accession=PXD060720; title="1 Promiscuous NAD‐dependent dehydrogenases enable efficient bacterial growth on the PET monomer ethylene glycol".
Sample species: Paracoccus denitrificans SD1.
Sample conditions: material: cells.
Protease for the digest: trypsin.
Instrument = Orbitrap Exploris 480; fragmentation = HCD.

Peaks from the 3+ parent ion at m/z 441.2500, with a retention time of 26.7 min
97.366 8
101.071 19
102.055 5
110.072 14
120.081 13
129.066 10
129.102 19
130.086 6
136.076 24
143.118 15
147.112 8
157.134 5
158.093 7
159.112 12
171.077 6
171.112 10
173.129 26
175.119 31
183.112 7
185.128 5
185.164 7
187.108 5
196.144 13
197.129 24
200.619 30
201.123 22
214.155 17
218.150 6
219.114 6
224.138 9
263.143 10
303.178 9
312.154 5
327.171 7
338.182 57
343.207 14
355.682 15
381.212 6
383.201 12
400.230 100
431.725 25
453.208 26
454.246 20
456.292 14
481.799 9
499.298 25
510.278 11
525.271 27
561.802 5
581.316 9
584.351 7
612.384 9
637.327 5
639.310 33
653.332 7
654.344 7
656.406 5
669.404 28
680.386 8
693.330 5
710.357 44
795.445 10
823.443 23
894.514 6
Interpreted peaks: 175.119 = y1, 303.178 = y3, 400.230 = y4, 200.619 = y4^2, 499.298 = y5, 612.384 = y6, 669.404 = y7, 263.143 = b5^2, 653.332 = b6, 327.171 = b6^2, 710.357 = b7, 355.682 = b7^2, 823.443 = b8, 158.093 = y1-NH3, 383.201 = y4-NH3, 693.330 = b7-NH3, 795.445 = a8, 129.066 = internal-GA, 143.118 = internal-GL-CO, 171.112 = internal-GL, 197.129 = internal-VP, 101.071 = imm(Q), 102.055 = imm(E)
Candidate peptides:
#1 RAPEAQGLVPGAR, probability 0.99
Calculated monoisotopic mass: 1320.7262 Da | Error: +1.5 ppm | Explained intensity: 46% | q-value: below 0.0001 | Protein match: Sulfate ABC transporter, ATPase subunit (Pden_1797, A1B300) | Taxon: Paracoccus denitrificans | Order not shown by the fragments: R1-A5, G11-A12